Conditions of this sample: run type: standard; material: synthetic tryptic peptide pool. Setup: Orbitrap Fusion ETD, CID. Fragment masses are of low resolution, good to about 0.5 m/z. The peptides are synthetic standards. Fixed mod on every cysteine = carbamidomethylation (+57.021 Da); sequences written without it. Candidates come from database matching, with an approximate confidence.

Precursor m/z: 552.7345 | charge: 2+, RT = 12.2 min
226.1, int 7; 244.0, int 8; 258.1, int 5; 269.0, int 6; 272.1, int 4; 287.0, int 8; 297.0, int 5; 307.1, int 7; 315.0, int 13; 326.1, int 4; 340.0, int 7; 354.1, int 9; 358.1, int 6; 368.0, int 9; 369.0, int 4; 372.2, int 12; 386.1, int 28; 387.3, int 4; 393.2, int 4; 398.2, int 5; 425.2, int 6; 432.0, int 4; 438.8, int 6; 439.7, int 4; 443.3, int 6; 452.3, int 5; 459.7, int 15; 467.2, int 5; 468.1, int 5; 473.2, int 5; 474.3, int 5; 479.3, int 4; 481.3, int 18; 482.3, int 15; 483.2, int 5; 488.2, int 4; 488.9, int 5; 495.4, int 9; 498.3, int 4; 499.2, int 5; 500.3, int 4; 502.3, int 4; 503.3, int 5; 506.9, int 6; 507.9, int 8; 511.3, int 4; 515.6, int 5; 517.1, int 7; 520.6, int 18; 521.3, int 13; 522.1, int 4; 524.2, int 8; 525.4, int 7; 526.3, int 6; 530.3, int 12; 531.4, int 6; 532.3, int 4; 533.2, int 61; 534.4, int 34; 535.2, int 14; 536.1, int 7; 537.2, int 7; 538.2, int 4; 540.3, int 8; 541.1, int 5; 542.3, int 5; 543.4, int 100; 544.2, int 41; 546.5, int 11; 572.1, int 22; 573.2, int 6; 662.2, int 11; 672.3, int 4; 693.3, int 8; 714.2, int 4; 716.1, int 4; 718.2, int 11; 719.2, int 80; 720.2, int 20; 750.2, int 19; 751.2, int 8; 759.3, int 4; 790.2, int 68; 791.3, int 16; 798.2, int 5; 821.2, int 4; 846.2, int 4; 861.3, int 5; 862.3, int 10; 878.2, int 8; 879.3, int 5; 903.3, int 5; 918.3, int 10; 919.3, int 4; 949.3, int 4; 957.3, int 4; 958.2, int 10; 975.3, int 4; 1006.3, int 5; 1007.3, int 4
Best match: DAGAAGEPECK
Assignment confidence: firm
Lower-ranked matches: n/a
Mods: only the fixed ones | Elemental formula: C43H69N13O19S | Intensity explained: 48% | Bonds covered: 8 of 10 | Specificity: one end was not made by the enzyme | Order not fixed by the main ion series: D1-A2, P8-E9
Assigned peaks: b3 244.0, a4 287.0, b4-H2O 297.0, y2 307.1, b4 315.0, b5-H2O 368.0, b5 386.1, b5+i 387.3, b6-H2O 425.2, y9(2+) 459.7, y4 533.2, parent-H2O(2+) 543.4, b7 572.1, b7+i 573.2, y5 662.2, y6 719.2, y6+i 720.2, y7 790.2, y7+i 791.3, b9 798.2, y8 861.3, y9 918.3, y9+i 919.3, b10 958.2